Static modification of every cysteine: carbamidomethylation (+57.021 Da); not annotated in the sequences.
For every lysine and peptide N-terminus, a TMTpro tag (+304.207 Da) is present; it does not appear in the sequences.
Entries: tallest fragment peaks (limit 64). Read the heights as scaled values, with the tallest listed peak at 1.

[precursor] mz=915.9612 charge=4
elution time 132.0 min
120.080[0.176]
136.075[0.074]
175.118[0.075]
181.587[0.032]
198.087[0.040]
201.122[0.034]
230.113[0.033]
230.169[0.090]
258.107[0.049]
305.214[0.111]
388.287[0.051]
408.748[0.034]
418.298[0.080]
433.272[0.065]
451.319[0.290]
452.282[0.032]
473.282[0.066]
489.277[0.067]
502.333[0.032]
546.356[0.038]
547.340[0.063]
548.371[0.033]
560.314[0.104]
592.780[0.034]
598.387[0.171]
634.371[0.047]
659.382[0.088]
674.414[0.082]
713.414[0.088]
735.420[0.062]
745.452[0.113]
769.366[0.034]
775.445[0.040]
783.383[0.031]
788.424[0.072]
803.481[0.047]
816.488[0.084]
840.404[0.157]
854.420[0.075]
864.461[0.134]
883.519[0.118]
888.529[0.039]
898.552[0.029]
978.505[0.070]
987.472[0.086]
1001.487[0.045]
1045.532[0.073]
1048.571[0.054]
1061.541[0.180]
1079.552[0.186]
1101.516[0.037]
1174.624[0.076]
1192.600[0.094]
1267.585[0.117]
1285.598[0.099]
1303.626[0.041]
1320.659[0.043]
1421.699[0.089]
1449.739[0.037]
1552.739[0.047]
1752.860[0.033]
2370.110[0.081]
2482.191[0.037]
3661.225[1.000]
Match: LESTENTLQEATSSISLMTQFEQEVSGLQR, probability 99%
Mods: only the fixed ones; Molecular formula: C148[13C]7H255N39[15N]2O58S; Theoretical neutral mass: 3659.8161 Da; Share of listed intensity explained: 36%; Bond coverage: 19 of 29; Protein match: Inhibitor of nuclear factor kappa-B kinase-interacting protein (Ikbip, Q9DBZ1); Organism: Mus musculus; Precursor neutral mass: 3659.816 Da; Order not shown by the fragments: L8-E10, A11-I15, S16-L17, E22-Q23, G27-Q29
Fragment matches: 120.080 (imm. F), 175.118 (y1), 305.214 (intact tag), 418.298 (b1), 473.282 (y4), 547.340 (b2), 560.314 (y5), 634.371 (b3), 659.382 (y6), 735.420 (b4), 788.424 (y7), 864.461 (b5), 978.505 (b6), 1045.532 (y9), 1061.541 (b7-H2O), 1079.552 (b7), 1174.624 (b8-H2O), 1192.600 (y10), 1303.626 (y11-NH3), 1320.659 (y11), 1421.699 (y12), 1449.739 (b10), 1552.739 (y13), 1752.860 (y15)

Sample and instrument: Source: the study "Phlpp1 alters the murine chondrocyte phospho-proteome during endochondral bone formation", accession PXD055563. Biological source: Mus musculus. Experimental condition: material: chondrocytes; extract: total protein (unenriched); fraction: 12. Proteolysis: trypsin. Instrument = Orbitrap Fusion Lumos.